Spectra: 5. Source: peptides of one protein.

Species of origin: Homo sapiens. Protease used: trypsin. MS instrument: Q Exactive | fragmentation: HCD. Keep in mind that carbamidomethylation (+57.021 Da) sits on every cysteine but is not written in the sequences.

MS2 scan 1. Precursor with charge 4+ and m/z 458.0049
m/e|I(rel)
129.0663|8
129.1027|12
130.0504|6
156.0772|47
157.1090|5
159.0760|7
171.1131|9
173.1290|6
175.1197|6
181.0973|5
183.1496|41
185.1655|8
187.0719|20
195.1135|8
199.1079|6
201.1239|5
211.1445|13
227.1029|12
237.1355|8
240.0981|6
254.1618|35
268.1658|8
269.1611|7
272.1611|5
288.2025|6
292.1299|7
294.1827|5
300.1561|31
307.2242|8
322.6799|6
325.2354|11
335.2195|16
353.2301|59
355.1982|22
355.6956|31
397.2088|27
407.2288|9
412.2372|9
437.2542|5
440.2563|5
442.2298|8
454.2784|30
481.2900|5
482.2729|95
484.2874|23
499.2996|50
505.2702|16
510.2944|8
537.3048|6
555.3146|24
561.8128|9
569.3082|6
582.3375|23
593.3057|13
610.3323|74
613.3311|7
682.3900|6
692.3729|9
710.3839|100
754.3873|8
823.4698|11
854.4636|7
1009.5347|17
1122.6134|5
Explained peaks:
| m/z | ion |
|---|---|
| 156.0772 | y1 |
| 269.1611 | y2 |
| 484.2874 | y4 |
| 613.3311 | y5 |
| 710.3839 | y6 |
| 355.6956 | y6^2+ |
| 823.4698 | y7 |
| 412.2372 | y7^2+ |
| 1009.5347 | y9 |
| 505.2702 | y9^2+ |
| 1122.6134 | y10 |
| 561.8128 | y10^2+ |
| 407.2288 | y11^3+ |
| 254.1618 | b2 |
| 353.2301 | b3 |
| 482.2729 | b4 |
| 610.3323 | b5 |
| 692.3729 | y6-H2O |
| 237.1355 | b2-NH3 |
| 335.2195 | b3-H2O |
| 593.3057 | b5-NH3 |
| 325.2354 | a3 |
| 454.2784 | a4 |
| 582.3375 | a5 |
| 159.0760 | internal GE-CO |
| 171.1131 | internal LG |
| 173.1290 | internal SL-CO |
| 183.1496 | internal PL-CO |
| 187.0719 | internal GE |
| 199.1079 | internal PE-CO |
| 201.1239 | internal SL |
| 211.1445 | internal PL |
| 227.1029 | internal PE |
| 268.1658 | internal PLG |
| 300.1561 | internal LGE |
| 355.1982 | internal PEK |
| 397.2088 | internal PLGE |
| 442.2298 | internal PEKS |
| 510.2944 | internal PLGEI |
| 555.3146 | internal PEKSL |
Top hit: RPVEQPLGEIPEKSLH
Chance of being right: 99%

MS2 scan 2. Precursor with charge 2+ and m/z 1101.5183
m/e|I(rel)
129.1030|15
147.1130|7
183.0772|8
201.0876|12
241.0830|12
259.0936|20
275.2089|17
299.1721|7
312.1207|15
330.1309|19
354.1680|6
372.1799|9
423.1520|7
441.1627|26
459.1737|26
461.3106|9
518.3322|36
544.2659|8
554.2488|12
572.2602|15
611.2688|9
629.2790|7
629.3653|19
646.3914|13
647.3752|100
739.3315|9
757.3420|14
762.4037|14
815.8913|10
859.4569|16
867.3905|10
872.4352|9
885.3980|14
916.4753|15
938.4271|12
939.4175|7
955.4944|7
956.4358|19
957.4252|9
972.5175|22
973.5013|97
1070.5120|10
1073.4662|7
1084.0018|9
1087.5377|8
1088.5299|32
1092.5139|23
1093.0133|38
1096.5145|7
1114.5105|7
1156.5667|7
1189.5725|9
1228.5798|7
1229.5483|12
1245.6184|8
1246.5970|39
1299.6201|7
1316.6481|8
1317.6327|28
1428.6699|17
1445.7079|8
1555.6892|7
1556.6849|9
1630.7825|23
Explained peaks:
| m/z | ion |
|---|---|
| 147.1130 | y1 |
| 275.2089 | y2 |
| 461.3106 | y4 |
| 518.3322 | y5 |
| 647.3752 | y6 |
| 762.4037 | y7 |
| 859.4569 | y8 |
| 916.4753 | y9 |
| 973.5013 | y10 |
| 1088.5299 | y11 |
| 1189.5725 | y12 |
| 1246.5970 | y13 |
| 1317.6327 | y14 |
| 1445.7079 | y15 |
| 1630.7825 | y17 |
| 815.8913 | y17^2+ |
| 872.4352 | y18^2+ |
| 201.0876 | b2 |
| 330.1309 | b3 |
| 459.1737 | b4 |
| 572.2602 | b5 |
| 629.2790 | b6 |
| 757.3420 | b7 |
| 885.3980 | b8 |
| 956.4358 | b9 |
| 1114.5105 | b11 |
| 129.1030 | y1-H2O |
| 629.3653 | y6-H2O |
| 955.4944 | y10-H2O |
| 1070.5120 | y11-H2O |
| 1228.5798 | y13-H2O |
| 1299.6201 | y14-H2O |
| 1428.6699 | y15-NH3 |
| 183.0772 | b2-H2O |
| 312.1207 | b3-H2O |
| 441.1627 | b4-H2O |
| 554.2488 | b5-H2O |
| 611.2688 | b6-H2O |
| 739.3315 | b7-H2O |
| 867.3905 | b8-H2O |
| 938.4271 | b9-H2O |
| 939.4175 | b9-NH3 |
| 544.2659 | a5 |
| 1092.5139 | precursor-H2O^2+ |
| 1093.0133 | precursor-NH3^2+ |
| 241.0830 | internal EE-H2O |
| 259.0936 | internal EE |
| 299.1721 | internal LGQ |
| 354.1680 | internal EEL-H2O |
| 372.1799 | internal EEL |
Top hit: EAEELGQQAGTN(deam)GGPDQ(deam)GSVKK
Chance of being right: 99%

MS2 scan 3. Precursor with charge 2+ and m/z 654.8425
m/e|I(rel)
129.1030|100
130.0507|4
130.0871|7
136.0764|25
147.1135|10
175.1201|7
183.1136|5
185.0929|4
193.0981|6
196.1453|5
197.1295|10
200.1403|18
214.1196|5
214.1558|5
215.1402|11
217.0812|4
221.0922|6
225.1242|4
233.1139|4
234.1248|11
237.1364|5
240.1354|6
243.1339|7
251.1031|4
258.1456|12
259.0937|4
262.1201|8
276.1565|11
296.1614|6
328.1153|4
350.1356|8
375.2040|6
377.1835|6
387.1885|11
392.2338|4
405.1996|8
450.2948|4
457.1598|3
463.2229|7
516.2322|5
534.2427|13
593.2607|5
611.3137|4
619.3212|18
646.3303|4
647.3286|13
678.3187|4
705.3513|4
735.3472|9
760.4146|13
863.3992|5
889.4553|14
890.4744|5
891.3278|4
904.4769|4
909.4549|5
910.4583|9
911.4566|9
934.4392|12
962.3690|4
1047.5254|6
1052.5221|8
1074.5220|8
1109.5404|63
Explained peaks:
| m/z | ion |
|---|---|
| 147.1135 | y1 |
| 276.1565 | y2 |
| 405.1996 | y3 |
| 534.2427 | y4 |
| 647.3286 | y5 |
| 760.4146 | y6 |
| 889.4553 | y7 |
| 1052.5221 | y8 |
| 1109.5404 | y9 |
| 619.3212 | y10^2+ |
| 200.1403 | b2 |
| 904.4769 | b8 |
| 129.1030 | y1-H2O |
| 130.0871 | y1-NH3 |
| 258.1456 | y2-H2O |
| 387.1885 | y3-H2O |
| 516.2322 | y4-H2O |
| 183.1136 | b2-NH3 |
| 240.1354 | b3-NH3 |
| 646.3303 | precursor-NH3^2+ |
| 193.0981 | internal GY-CO |
| 215.1402 | internal Q(deam)L-CO |
| 221.0922 | internal GY |
| 243.1339 | internal Q(deam)L |
| 259.0937 | internal EE |
| 350.1356 | internal GYQ(deam) |
| 463.2229 | internal GYQ(deam)L |
| 136.0764 | immonium Y |
Top hit: AKGYQ(deam)LLEEEK
Chance of being right: 99%

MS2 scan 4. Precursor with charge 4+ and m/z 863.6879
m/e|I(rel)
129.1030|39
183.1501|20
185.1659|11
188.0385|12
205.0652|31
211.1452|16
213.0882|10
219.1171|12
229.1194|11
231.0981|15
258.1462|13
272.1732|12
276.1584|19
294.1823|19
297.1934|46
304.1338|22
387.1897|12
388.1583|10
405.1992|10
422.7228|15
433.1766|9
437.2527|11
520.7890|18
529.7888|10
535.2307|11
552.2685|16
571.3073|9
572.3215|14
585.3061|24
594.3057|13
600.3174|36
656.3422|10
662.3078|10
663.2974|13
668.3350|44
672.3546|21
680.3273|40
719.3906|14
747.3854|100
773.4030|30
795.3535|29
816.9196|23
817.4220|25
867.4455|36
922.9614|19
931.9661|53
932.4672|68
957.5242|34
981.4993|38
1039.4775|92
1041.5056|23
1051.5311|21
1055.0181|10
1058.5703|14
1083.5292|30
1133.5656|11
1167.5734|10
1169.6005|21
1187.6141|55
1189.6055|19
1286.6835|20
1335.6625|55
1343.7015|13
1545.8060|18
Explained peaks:
| m/z | ion |
|---|---|
| 276.1584 | y2 |
| 405.1992 | y3 |
| 552.2685 | y4 |
| 680.3273 | y5 |
| 795.3535 | y6 |
| 1039.4775 | y8 |
| 1167.5734 | y9 |
| 1335.6625 | y11 |
| 668.3350 | y11^2+ |
| 1545.8060 | y13 |
| 773.4030 | y13^2+ |
| 816.9196 | y14^2+ |
| 867.4455 | y15^2+ |
| 931.9661 | y16^2+ |
| 981.4993 | y17^2+ |
| 1055.0181 | y18^2+ |
| 1083.5292 | y19^2+ |
| 437.2527 | b4 |
| 600.3174 | b5 |
| 747.3854 | b6 |
| 422.7228 | b7^2+ |
| 957.5242 | b8 |
| 1058.5703 | b9 |
| 529.7888 | b9^2+ |
| 1187.6141 | b10 |
| 594.3057 | b10^2+ |
| 1286.6835 | b11 |
| 1343.7015 | b12 |
| 672.3546 | b12^2+ |
| 129.1030 | y1-H2O |
| 258.1462 | y2-H2O |
| 387.1897 | y3-H2O |
| 663.2974 | y5-NH3 |
| 922.9614 | y16-H2O^2+ |
| 1051.5311 | y19-CH4SO^2+ |
| 520.7890 | b9-H2O^2+ |
| 1169.6005 | b10-H2O |
| 585.3061 | b10-H2O^2+ |
| 185.1659 | a2 |
| 572.3215 | a5 |
| 719.3906 | a6 |
| 183.1501 | internal PL-CO |
| 205.0652 | internal GM(ox) |
| 211.1452 | internal PL |
| 213.0882 | internal TE-H2O |
| 229.1194 | internal EV |
| 231.0981 | internal TE |
| 297.1934 | internal PAK |
| 304.1338 | internal VGM(ox) |
| 433.1766 | internal EVGM(ox) |
| 535.2307 | internal SHYF |
| 656.3422 | internal PAKPFN(deam) |
| 817.4220 | y14^2+ isotope |
| 932.4672 | y16^2+ isotope |
Top hit: IVSHYFPLTEVGM(ox)VETSPLPAKPFN(deam)QFEEK
Chance of being right: 98%

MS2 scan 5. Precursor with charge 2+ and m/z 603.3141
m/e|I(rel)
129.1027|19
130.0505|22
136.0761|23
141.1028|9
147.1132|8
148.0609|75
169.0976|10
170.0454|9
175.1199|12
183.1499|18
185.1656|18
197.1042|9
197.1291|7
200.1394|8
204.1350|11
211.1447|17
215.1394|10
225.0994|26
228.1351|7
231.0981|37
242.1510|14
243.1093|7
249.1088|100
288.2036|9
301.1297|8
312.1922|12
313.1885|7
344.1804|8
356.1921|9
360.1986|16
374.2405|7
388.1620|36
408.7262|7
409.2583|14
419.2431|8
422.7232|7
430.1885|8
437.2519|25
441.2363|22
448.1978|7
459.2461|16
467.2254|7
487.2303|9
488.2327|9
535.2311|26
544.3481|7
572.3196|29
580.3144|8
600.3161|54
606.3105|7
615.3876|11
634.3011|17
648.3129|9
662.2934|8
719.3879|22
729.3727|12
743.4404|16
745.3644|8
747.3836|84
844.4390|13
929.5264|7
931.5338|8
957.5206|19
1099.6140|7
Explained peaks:
| m/z | ion |
|---|---|
| 148.0609 | y1 |
| 249.1088 | y2 |
| 459.2461 | y4 |
| 606.3105 | y5 |
| 437.2519 | b4 |
| 600.3161 | b5 |
| 747.3836 | b6 |
| 844.4390 | b7 |
| 422.7232 | b7^2+ |
| 957.5206 | b8 |
| 130.0505 | y1-H2O |
| 231.0981 | y2-H2O |
| 344.1804 | y3-H2O |
| 441.2363 | y4-H2O |
| 488.2327 | y8-H2O^2+ |
| 419.2431 | b4-H2O |
| 729.3727 | b6-H2O |
| 185.1656 | a2 |
| 409.2583 | a4 |
| 572.3196 | a5 |
| 719.3879 | a6 |
| 929.5264 | a8 |
| 183.1499 | internal PL-CO |
| 197.1042 | internal SH-CO |
| 197.1291 | internal LT-H2O |
| 211.1447 | internal PL |
| 215.1394 | internal LT |
| 225.0994 | internal SH |
| 301.1297 | internal HY |
| 312.1922 | internal PLT |
| 388.1620 | internal SHY |
| 448.1978 | internal HYF |
| 487.2303 | internal VSHY |
| 535.2311 | internal SHYF |
| 136.0761 | immonium Y |
Top hit: IVSHYFPLTE
Chance of being right: 99%

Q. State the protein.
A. Gap junction alpha-8 protein (GJA8, P48165).

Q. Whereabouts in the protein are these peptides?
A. EAEELGQQAGTNGGPDQGSVKK (110-131), RPVEQPLGEIPEKSLH (238-253), AKGYQLLEEEK (263-273), IVSHYFPLTE (274-283), IVSHYFPLTEVGMVETSPLPAKPFNQFEEK (274-303).

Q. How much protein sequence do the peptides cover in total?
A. 79 of 433 residues, which is 18%.